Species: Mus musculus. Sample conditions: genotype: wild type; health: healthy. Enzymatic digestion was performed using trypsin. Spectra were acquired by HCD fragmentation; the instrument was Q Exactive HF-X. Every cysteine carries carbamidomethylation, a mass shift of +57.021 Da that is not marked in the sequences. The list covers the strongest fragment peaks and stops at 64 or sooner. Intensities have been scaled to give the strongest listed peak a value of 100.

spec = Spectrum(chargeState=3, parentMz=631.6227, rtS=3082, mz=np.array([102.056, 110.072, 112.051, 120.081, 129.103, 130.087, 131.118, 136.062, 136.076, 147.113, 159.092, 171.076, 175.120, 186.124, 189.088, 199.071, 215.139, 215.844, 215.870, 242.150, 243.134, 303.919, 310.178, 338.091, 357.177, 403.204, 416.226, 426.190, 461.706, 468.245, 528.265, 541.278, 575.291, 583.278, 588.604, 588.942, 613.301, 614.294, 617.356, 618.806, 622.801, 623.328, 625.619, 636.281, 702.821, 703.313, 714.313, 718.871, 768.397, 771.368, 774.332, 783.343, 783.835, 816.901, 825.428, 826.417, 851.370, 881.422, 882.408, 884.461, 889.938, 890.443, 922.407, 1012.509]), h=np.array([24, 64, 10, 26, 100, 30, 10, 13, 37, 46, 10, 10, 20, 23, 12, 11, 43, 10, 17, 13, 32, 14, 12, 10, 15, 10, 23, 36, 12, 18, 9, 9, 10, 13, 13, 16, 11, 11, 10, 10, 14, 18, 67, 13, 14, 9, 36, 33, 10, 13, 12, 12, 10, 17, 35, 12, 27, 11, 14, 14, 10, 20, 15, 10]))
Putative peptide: ESSGKYTFAAHMDGTYK
ID confidence: 99%
PTMs: none; Molecular formula: C83H121N21O28S; Monoisotopic mass: 1891.8411 Da; Precursor mass error: +2.7 ppm; Intensity explained: 54%; Bond coverage: 9 of 16; Order not shown by the fragments: S2-K5, Y6-A9, G14-T15
Ions assigned:
ion	m/z
y(1)	147.113
y(2)	310.178
y(4)	468.245
y(5)	583.278
y(6)	714.313
y(7)	851.370
y(7)^2	426.190
y(8)	922.407
y(8)^2	461.706
y(12)^2	702.821
y(16)^2	882.408
y(16)^3	588.604
y(1)-18	129.103
y(1)-17	130.087
b(2)-18	199.071
b(15)-18^2	783.343
b(15)-17^2	783.835
a(1)	102.056
a(2)	189.088
precursor-18^3	625.619
int. GK	186.124
imm H	110.072
imm F	120.081
imm Y	136.076
y(16)^3 isotope	588.942